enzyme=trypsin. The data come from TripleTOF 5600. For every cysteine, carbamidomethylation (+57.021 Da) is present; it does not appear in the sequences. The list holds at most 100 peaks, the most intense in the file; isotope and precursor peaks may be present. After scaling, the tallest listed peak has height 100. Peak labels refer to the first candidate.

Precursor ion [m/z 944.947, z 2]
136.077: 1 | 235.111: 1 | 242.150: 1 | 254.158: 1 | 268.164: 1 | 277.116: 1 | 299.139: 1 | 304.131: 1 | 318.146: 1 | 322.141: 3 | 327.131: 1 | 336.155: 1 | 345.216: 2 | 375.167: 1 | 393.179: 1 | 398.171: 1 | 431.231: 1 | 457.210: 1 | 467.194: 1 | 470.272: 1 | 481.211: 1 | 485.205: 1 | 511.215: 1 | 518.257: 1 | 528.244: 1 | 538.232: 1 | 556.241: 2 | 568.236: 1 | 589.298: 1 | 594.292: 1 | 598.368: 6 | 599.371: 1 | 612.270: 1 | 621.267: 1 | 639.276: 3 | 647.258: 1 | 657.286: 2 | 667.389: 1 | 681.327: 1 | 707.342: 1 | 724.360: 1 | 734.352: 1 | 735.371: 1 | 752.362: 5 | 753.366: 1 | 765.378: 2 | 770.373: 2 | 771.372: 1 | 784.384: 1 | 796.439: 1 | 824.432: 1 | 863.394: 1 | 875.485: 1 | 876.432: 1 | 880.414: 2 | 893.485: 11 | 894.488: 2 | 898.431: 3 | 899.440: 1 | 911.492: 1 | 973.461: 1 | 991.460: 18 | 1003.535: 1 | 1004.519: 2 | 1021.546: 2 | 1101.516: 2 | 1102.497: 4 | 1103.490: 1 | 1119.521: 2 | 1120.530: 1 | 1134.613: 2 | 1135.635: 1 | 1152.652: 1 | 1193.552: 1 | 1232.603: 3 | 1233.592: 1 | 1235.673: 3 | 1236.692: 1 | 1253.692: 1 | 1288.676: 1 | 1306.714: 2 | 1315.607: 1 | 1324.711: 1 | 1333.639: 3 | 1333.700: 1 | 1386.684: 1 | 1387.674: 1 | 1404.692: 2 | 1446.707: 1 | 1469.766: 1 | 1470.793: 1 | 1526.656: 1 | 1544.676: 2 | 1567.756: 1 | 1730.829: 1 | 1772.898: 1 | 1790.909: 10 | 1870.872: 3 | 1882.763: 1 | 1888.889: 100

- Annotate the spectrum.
  345.22 y3+ +PTK; 598.37 y5+ +PR; 991.46 y8+ +PES(+79.97); 1119.52 y9+ +Q; 1232.60 y10+ +L; 1333.64 y11+ +T; 1404.69 y12+ +A; 1567.76 y13+ +Y; 784.38 y13++; 1730.83 y14+ +Y; 322.14 b3+ +SAY; 485.21 b4+ +Y; 556.24 b5+ +A; 657.29 b6+ +T; 770.37 b7+ +L; 898.43 b8+ +Q; 1544.68 b13+; 667.39 y6-H3PO4+; 796.44 y7-H3PO4+; 893.49 y8-H3PO4+; 973.46 y8-H2O+; 1021.55 y9-H3PO4+; 1101.52 y9-H2O+; 1102.50 y9-NH3+; 1235.67 y11-H3PO4+; 1306.71 y12-H3PO4+; 1386.68 y12-H2O+; 1469.77 y13-H3PO4+; 304.13 b3-H2O+; 467.19 b4-H2O+; 538.23 b5-H2O+; 639.28 b6-H2O+; 752.36 b7-H2O+; 880.41 b8-H2O+; 1193.55 b11-H3PO4+; 1446.71 b13-H3PO4+; 1526.66 b13-H2O+; 457.21 a4+; 528.24 a5+; 1888.89 precursor+; 242.15 LQ internal; 318.15 YAT-H2O internal; 336.16 YAT internal; 398.17 AYY internal; 647.26 PES(+79.97)PR internal; 136.08 imm. Y; 599.37 y5+ M+1; 753.37 b7-H2O+ M+1; 771.37 b7+ M+1; 894.49 y8-H3PO4+ M+1; 899.44 b8+ M+1; 1120.53 y9+ M+1

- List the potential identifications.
    SAYYATLQPES(+79.97)PRPTK - near certain, 99%

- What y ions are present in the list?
  y3, y5, y8, y9, y10, y11, y12, y13 and y14.

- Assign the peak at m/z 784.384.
  At m/z 784.384: y13++, corresponding to the last 13 residues (YATLQPESPRPTK), charge 2+.